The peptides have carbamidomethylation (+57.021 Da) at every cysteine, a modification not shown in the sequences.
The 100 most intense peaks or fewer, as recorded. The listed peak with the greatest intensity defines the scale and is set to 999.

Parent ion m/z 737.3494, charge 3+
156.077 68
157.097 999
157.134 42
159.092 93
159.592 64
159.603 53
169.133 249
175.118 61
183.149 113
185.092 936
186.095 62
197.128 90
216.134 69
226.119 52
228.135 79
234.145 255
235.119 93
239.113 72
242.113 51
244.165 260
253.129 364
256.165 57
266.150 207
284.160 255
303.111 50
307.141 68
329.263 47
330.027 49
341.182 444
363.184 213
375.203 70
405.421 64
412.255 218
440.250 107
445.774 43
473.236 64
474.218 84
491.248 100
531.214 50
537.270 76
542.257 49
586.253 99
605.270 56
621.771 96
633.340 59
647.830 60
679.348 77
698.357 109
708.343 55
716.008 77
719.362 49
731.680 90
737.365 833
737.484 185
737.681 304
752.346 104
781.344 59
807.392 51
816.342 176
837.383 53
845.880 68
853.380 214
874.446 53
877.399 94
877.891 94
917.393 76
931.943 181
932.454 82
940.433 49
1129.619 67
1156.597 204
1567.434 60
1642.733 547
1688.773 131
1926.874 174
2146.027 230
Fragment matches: 234.145 y(2) +SK | 816.342 y(7) | 917.393 y(8) +T | 1642.733 y(14) | 1926.874 y(17) +GVQ | 708.343 y(19)(3+) +PV | 185.092 b(2) +SP | 284.160 b(3) +V | 341.182 b(4) +G | 440.250 b(5) +V | 1156.597 b(11) | 216.134 y(2)-H2O | 605.270 y(6)-CH4SO | 266.150 b(3)-H2O | 157.097 a(2) | 256.165 a(3) | 412.255 a(5) | 731.680 p-NH3(3+) | 169.133 int PV-CO | 197.128 int PV | 226.119 int QP | 228.135 int VQ | 239.113 int HT | 186.095 b(2) 13C
Proposed peptide: SPVGVQPILNEHTFCAGM[Oxidation]SK + a sodium ion in place of a proton (+21.982 Da) (site open) - about even
Precursor neutral mass: 2209.026 Da

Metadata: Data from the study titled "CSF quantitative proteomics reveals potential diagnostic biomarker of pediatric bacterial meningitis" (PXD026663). Taxonomy: Homo sapiens. Peptides were produced with trypsin as the protease. The experiment used Q Exactive as its mass spectrometer. Multiply charged fragments may be listed at their singly charged m/z, since the data were charge-deconvoluted.